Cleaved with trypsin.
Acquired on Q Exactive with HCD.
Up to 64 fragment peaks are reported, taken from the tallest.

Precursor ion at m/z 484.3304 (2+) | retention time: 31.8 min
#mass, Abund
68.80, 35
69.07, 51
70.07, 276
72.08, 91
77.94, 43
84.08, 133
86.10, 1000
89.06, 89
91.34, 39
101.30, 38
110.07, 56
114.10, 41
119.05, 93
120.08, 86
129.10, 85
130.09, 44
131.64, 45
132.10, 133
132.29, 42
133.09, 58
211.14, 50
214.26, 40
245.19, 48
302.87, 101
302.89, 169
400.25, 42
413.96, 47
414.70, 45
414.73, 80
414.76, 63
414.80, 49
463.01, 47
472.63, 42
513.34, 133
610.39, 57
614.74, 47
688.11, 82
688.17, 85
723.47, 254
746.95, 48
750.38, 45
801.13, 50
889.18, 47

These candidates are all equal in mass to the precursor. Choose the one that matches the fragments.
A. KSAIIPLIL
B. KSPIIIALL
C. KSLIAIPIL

A; KSAIIPLIL. Matching b and y ions: 6 for A, 3 for B and 4 for C.

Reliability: 0.99
Fragment matches:
70.07: immonium P
84.08: immonium K-NH3
86.10: immonium L/I
132.10: y1
211.14: internal IP
245.19: y2
400.25: b4
513.34: b5
610.39: b6
723.47: b7